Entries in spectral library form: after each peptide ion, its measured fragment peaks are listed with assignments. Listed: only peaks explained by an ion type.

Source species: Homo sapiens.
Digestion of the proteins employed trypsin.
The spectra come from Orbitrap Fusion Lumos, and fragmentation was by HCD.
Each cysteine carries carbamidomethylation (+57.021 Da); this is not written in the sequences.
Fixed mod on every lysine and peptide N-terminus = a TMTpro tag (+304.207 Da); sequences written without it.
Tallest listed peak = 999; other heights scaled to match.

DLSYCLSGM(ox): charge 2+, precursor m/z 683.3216
136.076 <261> [Imm-Y]
159.076 <488> [y2-CH4SO]
166.053 <999> [y1]
223.074 <823> [y2]
246.108 <118> [y3-CH4SO]
246.127 <55> [CL-CO internal]
274.122 <63> [CL internal]
292.096 <48> [y3-H2O]
305.214 <66> [tag ion]
310.107 <424> [y3]
361.154 <53> [CLS internal]
420.241 <342> [b1]
423.191 <74> [y4]
505.331 <46> [a2]
533.326 <286> [b2]
602.347 <256> [b3-H2O]
620.358 <687> [b3]
755.425 <188> [a4]
765.409 <168> [b4-H2O]
783.420 <701> [b4]
915.455 <400> [a5]
943.450 <867> [b5]
1028.538 <140> [a6]
1056.533 <215> [b6]
1115.570 <57> [a7]
1125.554 <87> [b7-H2O]
1143.566 <127> [b7]
Confidence: almost certain, 99%

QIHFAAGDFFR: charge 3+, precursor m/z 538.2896
110.071 <884> [Imm-H]
120.081 <300> [Imm-F]
175.119 <145> [y1]
305.214 <157> [tag ion]
342.211 <506> [b3(2+)]
415.746 <99> [b4(2+)]
433.273 <691> [b1]
469.255 <281> [y3]
518.362 <166> [a2]
546.357 <999> [b2]
641.303 <141> [y5]
683.416 <105> [b3]
712.341 <320> [y6]
783.377 <731> [y7]
930.445 <697> [y8]
1067.503 <130> [y9]
Confidence: almost certain, 99%

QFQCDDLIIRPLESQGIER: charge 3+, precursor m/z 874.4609
175.119 <385> [y1]
305.215 <83> [tag ion]
433.274 <201> [b1]
580.342 <116> [b2]
689.357 <259> [y6]
708.401 <150> [b3]
762.449 <999> [y13(2+)]
797.423 <121> [b10(2+)]
819.962 <620> [y14(2+)]
868.456 <84> [precursor-H2O(3+)]
868.787 <165> [precursor-NH3(3+)]
877.469 <68> [y15(2+)]
957.491 <73> [y16(2+)]
967.011 <140> [b13(2+)]
983.458 <170> [b5]
1021.520 <86> [y17(2+)]
1028.536 <623> [y9]
1095.053 <309> [y18(2+)]
1098.484 <473> [b6]
1103.068 <139> [b16(2+)]
1167.610 <156> [y10-NH3]
1211.568 <160> [b7]
1224.123 <211> [b18(2+)]
1280.694 <176> [y11-NH3]
1324.650 <72> [b8]
1393.778 <89> [y12-NH3]
1523.887 <104> [y13]
Confidence: almost certain, 99%

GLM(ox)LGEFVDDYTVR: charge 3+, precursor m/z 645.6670
120.081 <498> [Imm-F]
175.119 <194> [y1]
187.071 <142> [GE internal]
257.161 <47> [y2-NH3]
274.187 <64> [y2]
300.155 <72> [LGE internal]
334.139 <62> [GEF internal]
362.236 <109> [b1]
375.235 <77> [y3]
447.325 <62> [a2]
475.320 <878> [b2]
538.298 <432> [y4]
558.357 <139> [b3-CH4SO]
622.356 <999> [b3]
653.325 <337> [y5]
671.441 <54> [b4-CH4SO]
735.440 <217> [b4]
750.342 <50> [y6-H2O]
768.352 <741> [y6]
792.460 <166> [b5]
857.505 <120> [b6-CH4SO]
867.420 <498> [y7]
921.503 <358> [b6]
1014.488 <377> [y8]
1068.572 <56> [b7]
1143.531 <182> [y9]
1200.552 <149> [y10]
1201.555 <207> [y10+i]
1313.638 <64> [y11]
Confidence: almost certain, 99%